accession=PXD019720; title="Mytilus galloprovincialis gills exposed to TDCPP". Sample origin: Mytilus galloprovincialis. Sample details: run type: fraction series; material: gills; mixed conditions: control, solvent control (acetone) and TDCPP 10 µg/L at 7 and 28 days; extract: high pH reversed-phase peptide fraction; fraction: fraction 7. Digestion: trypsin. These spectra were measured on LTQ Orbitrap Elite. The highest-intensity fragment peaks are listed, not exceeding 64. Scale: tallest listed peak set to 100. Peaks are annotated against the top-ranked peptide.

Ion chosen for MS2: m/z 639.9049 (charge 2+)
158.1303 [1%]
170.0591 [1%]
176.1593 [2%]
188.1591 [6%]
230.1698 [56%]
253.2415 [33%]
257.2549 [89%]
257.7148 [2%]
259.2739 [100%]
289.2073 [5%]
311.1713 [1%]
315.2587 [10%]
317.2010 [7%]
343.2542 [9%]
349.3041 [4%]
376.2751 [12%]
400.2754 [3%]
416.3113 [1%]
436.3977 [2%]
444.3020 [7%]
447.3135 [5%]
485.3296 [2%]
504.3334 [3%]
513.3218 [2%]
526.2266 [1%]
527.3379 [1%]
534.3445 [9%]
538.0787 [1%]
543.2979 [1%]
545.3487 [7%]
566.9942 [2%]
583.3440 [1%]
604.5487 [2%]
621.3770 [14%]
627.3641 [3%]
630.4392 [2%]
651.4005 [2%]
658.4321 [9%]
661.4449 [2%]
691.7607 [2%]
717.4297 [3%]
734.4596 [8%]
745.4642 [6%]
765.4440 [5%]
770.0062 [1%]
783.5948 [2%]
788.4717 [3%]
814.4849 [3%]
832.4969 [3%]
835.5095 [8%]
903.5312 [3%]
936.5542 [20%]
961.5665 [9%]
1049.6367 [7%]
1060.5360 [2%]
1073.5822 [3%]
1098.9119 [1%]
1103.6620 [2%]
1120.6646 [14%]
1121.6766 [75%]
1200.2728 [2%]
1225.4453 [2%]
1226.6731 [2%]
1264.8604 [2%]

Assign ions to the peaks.
- 376.2751: y1
- 447.3135: y2
- 534.3445: y3
- 621.3770: y4
- 734.4596: y5
- 835.5095: y6
- 936.5542: y7
- 343.2542: b1
- 444.3020: b2
- 545.3487: b3
- 658.4321: b4
- 745.4642: b5
- 832.4969: b6
- 903.5312: b7
- 717.4297: y5-NH3
- 527.3379: b3-H2O
- 814.4849: b6-H2O
- 315.2587: a1
- 630.4392: a4
- 230.1698: cleaved tag

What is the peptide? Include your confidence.
[+229.1629]-ITTLSSAK[+229.1629] 0.99
Probably mixed in: [+229.1629]-SPVNFQK[+229.1629] (2+), giving y2 504.3334, b3 513.3218, b4 627.3641, y3 651.4005, y4 765.4440, y6 961.5665